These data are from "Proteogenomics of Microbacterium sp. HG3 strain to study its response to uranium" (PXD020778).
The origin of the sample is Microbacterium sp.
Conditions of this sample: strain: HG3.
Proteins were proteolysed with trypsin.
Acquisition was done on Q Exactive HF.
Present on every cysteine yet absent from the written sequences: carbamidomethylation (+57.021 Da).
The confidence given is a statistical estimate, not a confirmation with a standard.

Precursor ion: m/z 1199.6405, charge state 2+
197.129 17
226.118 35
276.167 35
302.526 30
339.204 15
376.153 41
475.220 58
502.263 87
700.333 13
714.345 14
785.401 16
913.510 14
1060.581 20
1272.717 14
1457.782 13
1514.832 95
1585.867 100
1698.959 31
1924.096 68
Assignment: VPYDPQIAGGGAIVFANLLPETR
Assignment confidence: 0.90
Modifications: none
Formula: C110H172N28O32
Monoisotopic mass: 2397.2692 Da
Bonds covered: 9 of 22
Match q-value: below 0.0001
Observed mass: 2397.266 Da
Order taken from the database: V1-P2, Y3-D4, P5-Q6, G9-V14, A16-L19, P20-E21, T22-R23
Interpreted peaks:
197.129 17 b2
226.118 35 internal-PQ
276.167 35 y2
302.526 30 ?
339.204 15 internal-PQI
376.153 41 internal-PYD
475.220 58 b4
502.263 87 y4
700.333 13 b6
714.345 14 internal-PYDPQI
785.401 16 ?
913.510 14 y8
1060.581 20 y9
1272.717 14 ?
1457.782 13 ?
1514.832 95 y15
1585.867 100 y16
1698.959 31 y17
1924.096 68 ?